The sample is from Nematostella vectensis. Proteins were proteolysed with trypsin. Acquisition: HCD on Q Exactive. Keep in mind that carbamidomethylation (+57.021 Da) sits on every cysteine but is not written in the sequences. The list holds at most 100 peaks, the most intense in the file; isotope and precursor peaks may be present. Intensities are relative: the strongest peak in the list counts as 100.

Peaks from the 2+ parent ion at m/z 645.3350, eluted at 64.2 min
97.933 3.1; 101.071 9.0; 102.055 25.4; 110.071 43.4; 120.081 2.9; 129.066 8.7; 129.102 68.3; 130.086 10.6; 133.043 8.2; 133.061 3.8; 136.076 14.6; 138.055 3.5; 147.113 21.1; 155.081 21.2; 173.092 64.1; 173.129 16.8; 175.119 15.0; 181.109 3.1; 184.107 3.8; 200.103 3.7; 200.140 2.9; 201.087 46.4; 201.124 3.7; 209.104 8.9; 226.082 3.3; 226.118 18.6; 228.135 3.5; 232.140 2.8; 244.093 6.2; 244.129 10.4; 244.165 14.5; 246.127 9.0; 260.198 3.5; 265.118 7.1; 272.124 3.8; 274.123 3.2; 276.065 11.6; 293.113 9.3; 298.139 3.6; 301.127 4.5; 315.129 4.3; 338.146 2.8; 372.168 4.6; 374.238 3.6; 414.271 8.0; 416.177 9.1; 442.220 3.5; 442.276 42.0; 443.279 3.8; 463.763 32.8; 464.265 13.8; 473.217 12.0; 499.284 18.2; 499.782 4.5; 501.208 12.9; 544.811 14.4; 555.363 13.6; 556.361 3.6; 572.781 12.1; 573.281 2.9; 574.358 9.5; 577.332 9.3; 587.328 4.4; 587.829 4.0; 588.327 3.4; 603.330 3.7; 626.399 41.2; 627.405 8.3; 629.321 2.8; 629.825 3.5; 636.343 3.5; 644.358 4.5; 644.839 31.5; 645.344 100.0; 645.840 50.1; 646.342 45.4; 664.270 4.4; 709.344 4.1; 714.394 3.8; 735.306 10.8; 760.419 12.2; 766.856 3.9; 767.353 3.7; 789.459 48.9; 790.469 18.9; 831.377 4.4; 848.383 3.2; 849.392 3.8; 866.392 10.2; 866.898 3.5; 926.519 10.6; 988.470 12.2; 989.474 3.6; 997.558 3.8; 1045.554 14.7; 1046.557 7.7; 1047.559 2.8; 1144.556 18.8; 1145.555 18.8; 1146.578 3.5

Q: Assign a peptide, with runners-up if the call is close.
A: YEAHYAIPIGR
Conf.: 99%

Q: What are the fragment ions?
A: immonium E = 102.055; immonium H = 110.071; immonium Y = 136.076; y(1) = 175.119; y(2) = 232.140; a(2) = 265.118; b(2) = 293.113; EAH internal = 338.146; AHY internal = 372.168; y(4) = 442.276; y(4)+i = 443.279; y(8)^2 = 463.763; y(8)^2+i = 464.265; a(4) = 473.217; y(9)^2 = 499.284; y(9)^2+i = 499.782; b(4) = 501.208; y(5) = 555.363; y(6) = 626.399; y(6)+i = 627.405; b(5) = 664.270; b(6) = 735.306; y(7) = 789.459; y(7)+i = 790.469; b(7) = 848.383; y(8) = 926.519; y(9) = 997.558

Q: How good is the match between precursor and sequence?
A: theoretical_mz=645.3355; error=-0.8 ppm.

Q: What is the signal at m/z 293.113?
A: m/z 293.113, ion b(2), the first 2 residues (YE), charge 1+.

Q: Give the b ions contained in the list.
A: b2, b4, b5, b6 and b7.